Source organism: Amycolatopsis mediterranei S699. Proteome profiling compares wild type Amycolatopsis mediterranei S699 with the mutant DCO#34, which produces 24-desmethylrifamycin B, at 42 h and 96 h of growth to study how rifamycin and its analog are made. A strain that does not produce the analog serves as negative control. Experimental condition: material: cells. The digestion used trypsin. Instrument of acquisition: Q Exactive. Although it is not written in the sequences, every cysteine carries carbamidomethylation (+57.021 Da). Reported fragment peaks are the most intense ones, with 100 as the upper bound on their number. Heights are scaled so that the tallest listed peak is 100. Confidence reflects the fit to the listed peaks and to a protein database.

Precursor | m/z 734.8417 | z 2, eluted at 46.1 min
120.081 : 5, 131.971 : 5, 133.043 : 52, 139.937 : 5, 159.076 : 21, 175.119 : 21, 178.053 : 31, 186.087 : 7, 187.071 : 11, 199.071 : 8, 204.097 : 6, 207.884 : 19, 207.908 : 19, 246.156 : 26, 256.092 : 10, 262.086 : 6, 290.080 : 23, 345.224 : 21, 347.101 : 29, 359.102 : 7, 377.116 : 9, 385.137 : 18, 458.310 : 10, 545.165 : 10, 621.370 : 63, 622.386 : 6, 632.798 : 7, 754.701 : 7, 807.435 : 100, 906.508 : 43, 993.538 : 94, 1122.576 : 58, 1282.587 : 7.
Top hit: DACESVADYLVAR
Probability correct: 99%
Formula: C61H97N17O23S
Precursor mass error: +1.7 ppm
Bonds covered: 10 of 12
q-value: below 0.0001
Protein match: Trans-hexaprenyltranstransferase (RAM_02755, A0A9R0U5Z7)
Protein's organism: Amycolatopsis mediterranei
Neutral mass: 1467.669 Da
Residues the ladder does not order: D1-A2, A7-D8
Peak identities: [(175.119, "y1+ +R"), (246.156, "y2+ +A"), (345.224, "y3+ +V"), (458.310, "y4+ +L"), (621.370, "y5+ +Y"), (807.435, "y7+ +AD"), (906.508, "y8+ +V"), (993.538, "y9+ +S"), (1122.576, "y10+ +E"), (187.071, "b2+ +DA"), (347.101, "b3+ +C"), (632.798, "y11-H2O++"), (545.165, "b5-H2O+"), (159.076, "a2+"), (262.086, "internal CE-CO"), (290.080, "internal CE"), (133.043, "Imm-C(cam)")]